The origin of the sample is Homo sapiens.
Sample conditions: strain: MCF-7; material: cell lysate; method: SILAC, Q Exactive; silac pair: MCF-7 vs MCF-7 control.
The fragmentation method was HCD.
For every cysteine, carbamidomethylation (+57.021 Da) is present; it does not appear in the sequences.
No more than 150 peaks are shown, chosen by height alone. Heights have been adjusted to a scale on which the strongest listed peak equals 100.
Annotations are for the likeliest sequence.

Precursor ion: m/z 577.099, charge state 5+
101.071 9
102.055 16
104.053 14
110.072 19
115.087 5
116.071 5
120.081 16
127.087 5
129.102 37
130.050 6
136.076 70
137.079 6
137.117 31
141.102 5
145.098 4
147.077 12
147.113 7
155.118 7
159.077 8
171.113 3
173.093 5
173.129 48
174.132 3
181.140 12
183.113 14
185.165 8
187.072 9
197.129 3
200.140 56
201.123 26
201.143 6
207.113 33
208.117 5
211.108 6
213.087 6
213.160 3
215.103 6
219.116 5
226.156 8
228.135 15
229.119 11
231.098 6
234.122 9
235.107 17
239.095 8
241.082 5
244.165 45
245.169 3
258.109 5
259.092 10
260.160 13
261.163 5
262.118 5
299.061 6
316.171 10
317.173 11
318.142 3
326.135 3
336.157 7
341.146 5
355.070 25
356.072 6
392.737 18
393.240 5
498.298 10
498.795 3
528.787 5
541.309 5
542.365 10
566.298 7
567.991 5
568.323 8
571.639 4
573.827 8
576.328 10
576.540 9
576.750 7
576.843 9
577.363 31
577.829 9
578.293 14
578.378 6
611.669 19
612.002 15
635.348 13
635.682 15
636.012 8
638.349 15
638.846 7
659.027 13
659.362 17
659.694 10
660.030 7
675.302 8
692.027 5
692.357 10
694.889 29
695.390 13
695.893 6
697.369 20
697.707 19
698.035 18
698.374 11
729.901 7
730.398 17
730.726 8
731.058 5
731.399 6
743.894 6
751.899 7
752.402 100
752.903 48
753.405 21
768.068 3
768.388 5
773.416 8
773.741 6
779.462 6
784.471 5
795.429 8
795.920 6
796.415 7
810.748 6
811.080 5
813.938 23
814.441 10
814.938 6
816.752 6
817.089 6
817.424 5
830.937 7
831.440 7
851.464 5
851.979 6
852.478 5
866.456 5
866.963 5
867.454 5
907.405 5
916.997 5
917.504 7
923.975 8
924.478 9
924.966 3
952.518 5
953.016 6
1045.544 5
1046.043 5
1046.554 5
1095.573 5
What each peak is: 147.113 y1, 244.165 y2, 784.471 y7, 392.737 y7(2+), 567.991 y15(3+), 916.997 y16(2+), 611.669 y16(3+), 952.518 y17(2+), 635.348 y17(3+), 659.027 y18(3+), 1045.544 y19(2+), 697.369 y19(3+), 730.398 y20(3+), 773.416 y21(3+), 235.107 b2, 336.157 b3, 907.405 b8, 129.102 y1-H2O, 226.156 y2-H2O, 318.142 b3-H2O, 675.302 b6-H2O, 207.113 a2, 258.109 internal-DAA, 102.055 imm. E, 104.053 imm. M, 110.072 imm. H, 136.076 imm. Y, 137.079 imm. Y iso1, 208.117 a2 iso1, 245.169 y2 iso1, 393.240 y7(2+) iso1, 568.323 y15(3+) iso1, 612.002 y16(3+) iso1, 635.682 y17(3+) iso1, 636.012 y17(3+) iso2, 659.362 y18(3+) iso1, 659.694 y18(3+) iso2, 660.030 y18(3+) iso3, 697.707 y19(3+) iso1, 698.035 y19(3+) iso2, 698.374 y19(3+) iso3, 730.726 y20(3+) iso1, 731.058 y20(3+) iso2, 731.399 y20(3+) iso3, 917.504 y16(2+) iso1, 953.016 y17(2+) iso1, 1046.043 y19(2+) iso1
Possible peptides:
#1 YATVEEVDAAMNARPHKVDGRVVEPK [probable]
Modifications: none
Chemical formula: C124H201N37O40S
Bonds covered: 12 of 25